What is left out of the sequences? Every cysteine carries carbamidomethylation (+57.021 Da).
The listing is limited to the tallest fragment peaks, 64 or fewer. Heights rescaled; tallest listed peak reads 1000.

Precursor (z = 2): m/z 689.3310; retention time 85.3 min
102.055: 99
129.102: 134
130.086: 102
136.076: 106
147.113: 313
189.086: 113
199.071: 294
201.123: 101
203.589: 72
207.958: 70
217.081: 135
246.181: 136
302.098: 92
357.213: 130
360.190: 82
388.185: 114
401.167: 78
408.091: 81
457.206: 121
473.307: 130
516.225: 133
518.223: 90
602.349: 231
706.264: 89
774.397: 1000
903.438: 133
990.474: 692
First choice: (pyro)-QYISEGDEVQVK - confident, 99%
Modifications: cyclisation to pyroglutamate on the N-terminus; Bonds covered: 7 of 11; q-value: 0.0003; Neutral mass: 1376.647 Da; Order not shown by the fragments: Q1-I3, G6-D7, V9-Q10
Peak assignments: 774.397 is y7 | 990.474 is y9 | 147.113 is y1 | 199.071 is internal SE-H2O | 602.349 is y5 | 246.181 is y2 | 217.081 is internal SE | 129.102 is y1-H2O | 903.438 is y8 | 473.307 is y4 | 357.213 is y3-NH3 | 457.206 is b4-H2O | 388.185 is b3 | 189.086 is internal SE-CO | 136.076 is imm Y | 130.086 is y1-NH3 | 201.123 is internal IS | 102.055 is imm E | 302.098 is internal EGD | 360.190 is a3 | 401.167 is internal GDEV

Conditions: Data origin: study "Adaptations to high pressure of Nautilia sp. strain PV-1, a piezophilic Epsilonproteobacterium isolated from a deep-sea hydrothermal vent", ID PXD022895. Sample: Nautilia sp. PV-1. Cells lysed in Laemmli buffer with sonication and urea, SDS-PAGE gel bands trypsin-digested, peptides desalted on a precolumn and separated on a 75 µm nano column; label-free spectral counting on Q Exactive HF with nanoelectrospray. Recorded for this sample: strain: PV-1; material: cells; genome: NZ_CP026530. The protein sample was treated with trypsin for digestion. Instrument = Q Exactive HF.